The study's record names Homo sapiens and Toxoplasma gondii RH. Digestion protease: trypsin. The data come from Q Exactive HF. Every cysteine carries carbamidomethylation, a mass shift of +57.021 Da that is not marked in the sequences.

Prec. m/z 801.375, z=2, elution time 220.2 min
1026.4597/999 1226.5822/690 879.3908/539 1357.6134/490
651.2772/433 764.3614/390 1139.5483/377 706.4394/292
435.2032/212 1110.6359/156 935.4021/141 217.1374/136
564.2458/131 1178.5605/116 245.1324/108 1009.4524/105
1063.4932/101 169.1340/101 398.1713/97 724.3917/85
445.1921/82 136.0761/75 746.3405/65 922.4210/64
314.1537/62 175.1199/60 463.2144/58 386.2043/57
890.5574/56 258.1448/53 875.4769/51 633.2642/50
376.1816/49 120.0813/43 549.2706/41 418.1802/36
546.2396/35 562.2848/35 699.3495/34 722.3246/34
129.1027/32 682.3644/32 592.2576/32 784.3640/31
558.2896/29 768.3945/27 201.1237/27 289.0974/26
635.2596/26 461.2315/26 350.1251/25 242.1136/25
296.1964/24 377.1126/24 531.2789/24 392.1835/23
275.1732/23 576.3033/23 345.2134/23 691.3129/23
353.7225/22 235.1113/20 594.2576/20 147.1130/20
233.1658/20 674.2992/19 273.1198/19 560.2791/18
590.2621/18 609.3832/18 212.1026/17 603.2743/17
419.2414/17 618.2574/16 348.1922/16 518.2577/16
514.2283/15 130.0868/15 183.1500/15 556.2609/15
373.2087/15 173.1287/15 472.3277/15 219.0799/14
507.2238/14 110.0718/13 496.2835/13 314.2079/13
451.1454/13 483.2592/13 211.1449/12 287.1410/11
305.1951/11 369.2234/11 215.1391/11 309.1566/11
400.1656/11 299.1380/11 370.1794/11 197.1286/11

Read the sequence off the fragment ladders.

For the precursor at m/z 801.375 in charge state 2+, the neutral mass is 1600.735 Da.

Reading the y ions from the C-terminus, with water plus a proton (19.018) as the start:
y1 147.1130: +128.0952 = K
y2 275.1732: +128.0602 = Q
y3 435.2032: +160.0300 = C(+57.02)
y4 564.2458: +129.0426 = E
y5 651.2772: +87.0314 = S
y6 764.3614: +113.0842 = L/I
y7 879.3908: +115.0294 = D
y8 1026.4597: +147.0689 = F
y9 1139.5483: +113.0886 = L/I
y10 1226.5822: +87.0339 = S
y11 1357.6134: +131.0312 = M
The gap from the last y ion to the whole peptide (MH+) is 244.13, which corresponds to possibly F + P, or L/I + M (order not shown)

So far the sequence reads [244.13]MSLFDLSECQK, with masses in place of the unread parts. I and L are not distinguished.

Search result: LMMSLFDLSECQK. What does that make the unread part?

The gap of 244.13 is LM, calculated 244.125.
Calculated mass 1600.730 Da; observed 1600.735 Da.

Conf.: confident
Peak assignments:
- 120.08: imm F
- 129.10: y1-18
- 130.09: y1-17
- 147.11: y1
- 173.13: SL-28 internal
- 201.12: SL internal
- 217.14: a2
- 219.08: MS internal
- 245.13: b2
- 258.14: y2-17
- 275.17: y2
- 289.10: CQ internal
- 348.19: SLF internal
- 377.11: SEC internal
- 418.18: y3-17
- 435.20: y3
- 445.19: b4-18
- 546.24: y4-18
- 564.25: y4
- 633.26: y5-18
- 651.28: y5
- 764.36: y6
- 879.39: y7
- 1026.46: y8
- 1139.55: y9
- 1226.58: y10
- 1357.61: y11